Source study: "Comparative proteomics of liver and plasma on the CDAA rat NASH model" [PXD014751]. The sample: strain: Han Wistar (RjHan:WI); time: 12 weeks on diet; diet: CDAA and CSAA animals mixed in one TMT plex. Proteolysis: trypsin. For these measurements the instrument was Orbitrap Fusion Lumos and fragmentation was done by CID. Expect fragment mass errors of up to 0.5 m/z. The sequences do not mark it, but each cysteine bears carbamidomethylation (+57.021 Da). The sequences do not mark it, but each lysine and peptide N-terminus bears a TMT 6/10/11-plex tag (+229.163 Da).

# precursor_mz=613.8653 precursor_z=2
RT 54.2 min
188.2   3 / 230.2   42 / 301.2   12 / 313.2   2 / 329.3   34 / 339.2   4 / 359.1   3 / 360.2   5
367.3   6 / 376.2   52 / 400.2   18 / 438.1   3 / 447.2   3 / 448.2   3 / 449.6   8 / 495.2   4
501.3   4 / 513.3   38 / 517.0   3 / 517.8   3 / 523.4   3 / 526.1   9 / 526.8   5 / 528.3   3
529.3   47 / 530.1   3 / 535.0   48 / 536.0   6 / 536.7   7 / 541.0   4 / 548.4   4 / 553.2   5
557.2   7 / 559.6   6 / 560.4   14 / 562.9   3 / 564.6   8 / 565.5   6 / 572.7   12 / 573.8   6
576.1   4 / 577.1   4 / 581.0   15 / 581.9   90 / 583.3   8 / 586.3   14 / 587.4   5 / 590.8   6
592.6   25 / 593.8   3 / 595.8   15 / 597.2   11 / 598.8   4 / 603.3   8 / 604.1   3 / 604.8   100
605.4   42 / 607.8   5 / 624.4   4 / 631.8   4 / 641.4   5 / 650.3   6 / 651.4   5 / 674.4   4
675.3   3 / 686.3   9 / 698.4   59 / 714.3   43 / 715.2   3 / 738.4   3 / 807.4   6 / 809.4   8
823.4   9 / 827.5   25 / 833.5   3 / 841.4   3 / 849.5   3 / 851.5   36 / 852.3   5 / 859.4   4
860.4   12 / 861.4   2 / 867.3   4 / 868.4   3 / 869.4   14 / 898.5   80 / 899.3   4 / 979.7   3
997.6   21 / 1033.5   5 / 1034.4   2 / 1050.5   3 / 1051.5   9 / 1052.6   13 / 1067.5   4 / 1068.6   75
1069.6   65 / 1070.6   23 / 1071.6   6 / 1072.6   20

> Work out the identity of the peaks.
376.2 = y(1)+ +K, 513.3 = y(2)+ +H, 641.4 = y(3)+ +Q, 698.4 = y(4)+ +G, 827.5 = y(5)+ +E, 898.5 = y(6)+ +A, 329.3 = b(1)+ +V, 400.2 = b(2)+ +A, 529.3 = b(3)+ +E, 586.3 = b(4)+ +G, 714.3 = b(5)+ +Q, 851.5 = b(6)+ +H, 624.4 = y(3)-NH3+, 809.4 = y(5)-H2O+, 833.5 = b(6)-H2O+, 301.2 = a(1)+, 501.3 = a(3)+, 686.3 = a(5)+, 823.4 = a(6)+, 604.8 = precursor-H2O++, 530.1 = b(3)+ isotope, 587.4 = b(4)+ isotope, 715.2 = b(5)+ isotope, 852.3 = b(6)+ isotope, 899.3 = y(6)+ isotope

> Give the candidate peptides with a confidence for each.
VAEGQHK (99%)